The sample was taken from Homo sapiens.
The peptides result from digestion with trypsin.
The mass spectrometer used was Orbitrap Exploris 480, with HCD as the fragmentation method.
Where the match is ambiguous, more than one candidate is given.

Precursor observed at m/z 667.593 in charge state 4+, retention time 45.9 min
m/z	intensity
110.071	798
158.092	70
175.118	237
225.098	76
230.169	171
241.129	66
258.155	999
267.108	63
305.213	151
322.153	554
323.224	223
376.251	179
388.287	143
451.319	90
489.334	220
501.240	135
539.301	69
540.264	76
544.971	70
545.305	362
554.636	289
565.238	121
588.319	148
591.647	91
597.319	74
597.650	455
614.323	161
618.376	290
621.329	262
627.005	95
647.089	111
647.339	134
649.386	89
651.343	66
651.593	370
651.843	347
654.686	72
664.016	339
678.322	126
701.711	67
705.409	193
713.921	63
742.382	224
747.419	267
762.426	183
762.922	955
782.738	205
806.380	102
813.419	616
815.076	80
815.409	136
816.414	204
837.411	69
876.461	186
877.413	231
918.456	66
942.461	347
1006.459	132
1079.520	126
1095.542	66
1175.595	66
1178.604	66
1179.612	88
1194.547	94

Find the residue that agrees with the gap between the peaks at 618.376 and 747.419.
Measured gap 129.043 versus residue mass 129.043: a match to glutamate (E).

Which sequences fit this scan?
(+304.21)-ALEEETK(+304.21)N(+0.98)HEAQIQDM(+15.99)R
Posterior probability: 0.98
Other contenders: nothing close

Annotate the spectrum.
y1 175.12; y2 322.15; y4 565.24; y5 678.32; y6 806.38; y7 877.41; y8 1006.46; b1 376.25; b2 489.33; b3 618.38; b4 747.42; b5 876.46; b7^2+ 705.41; b8^2+ 762.92; b9^3+ 554.64; b10^3+ 597.65; b11^3+ 621.33; b12^3+ 664.02; b13^3+ 701.71; b15^3+ 782.74; y1-NH3 158.09; y2-CH4SO 258.16; y4-CH4SO 501.24; y5-CH4SO 614.32; y6-CH4SO 742.38; y7-CH4SO 813.42; y8-CH4SO 942.46; y9-CH4SO 1079.52; y10-CH4SO 1194.55; y11-NH3^2+ 837.41; parent-CH4SO^4+ 651.59; int HE 267.11; int TK(+304.21)N(+0.98) 649.39; immonium H 110.07; intact tag 305.21; parent-CH4SO^4+ isotope 651.84

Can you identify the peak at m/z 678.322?
At m/z 678.322 the ion is y5, which denotes the last 5 residues (IQDMR), charge 1+.

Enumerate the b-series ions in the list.
b1, b2, b3, b4, b5, b7, b8, b9, b10, b11, b12, b13 and b15.